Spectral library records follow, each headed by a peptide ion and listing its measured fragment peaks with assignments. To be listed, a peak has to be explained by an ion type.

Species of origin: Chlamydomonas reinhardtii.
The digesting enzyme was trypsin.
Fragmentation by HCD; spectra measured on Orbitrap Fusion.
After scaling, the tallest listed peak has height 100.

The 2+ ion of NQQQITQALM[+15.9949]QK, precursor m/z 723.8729
226.0821[61] b2-NH3,
243.1086[60] b2,
358.2076[19] y3-CH4SO,
370.2073[17] int(QQI),
371.1676[49] b3,
422.2068[76] y3,
482.1992[18] b4-NH3,
499.2255[33] b4,
535.2910[28] y4,
606.3276[67] y5,
657.8474[19] y11-H2O 2+,
717.3605[17] y6-NH3,
734.3859[44] y6,
771.4363[51] y7-CH4SO,
835.4348[100] y7,
948.5184[51] y8,
1012.5829[18] y9-CH4SO,
1059.5532[28] y9-NH3,
1076.5776[50] y9,
1204.6371[39] y10,
1205.6356[42] y10 isotope
Match confidence: high